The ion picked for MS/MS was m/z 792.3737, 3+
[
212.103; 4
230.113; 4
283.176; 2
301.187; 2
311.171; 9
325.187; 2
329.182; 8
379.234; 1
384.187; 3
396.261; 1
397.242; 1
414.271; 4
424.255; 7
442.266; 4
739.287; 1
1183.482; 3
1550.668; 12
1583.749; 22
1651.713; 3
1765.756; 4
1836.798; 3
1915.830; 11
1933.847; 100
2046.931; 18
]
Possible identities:
* GATVLPANTPGNVGSGKDQC(+57.02)C(+57.02)SGK (90%)
Formula: C95H159N31O36S2; Theoretical neutral mass: 2374.1005 Da; Explained intensity: 87%; Bond coverage: 9 of 23; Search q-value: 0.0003; Protein match: Oxysterol-binding protein 1 (OSBP, P22059); Location: 324-347; Measured neutral mass: 2374.099 Da; Residues whose order the peaks leave open: G1-T3, P10-V13, G14-D18, Q19-K24
Identified fragments:
739.287,y6
1183.482,y11
1550.668,y15
1651.713,y16
1765.756,y17
1836.798,y18
1933.847,y19
2046.931,y20
230.113,b3
329.182,b4
442.266,b5
1915.830,y19-H2O
212.103,b3-H2O
311.171,b4-H2O
424.255,b5-H2O
301.187,a4
414.271,a5
384.187,int. PANT

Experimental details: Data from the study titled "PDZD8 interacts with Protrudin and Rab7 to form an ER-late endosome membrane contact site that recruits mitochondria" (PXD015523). The biological material was derived from Homo sapiens. Recorded for this sample: strain: HCT116; material: cells; treatment: DSP crosslinking; extract: immunoprecipitation, on-bead tryptic digest. Digestion was done with trypsin. Recorded on Q Exactive Plus. Peaks come from MaxQuant's processed lists, in which most multiply charged fragments are given as 1+.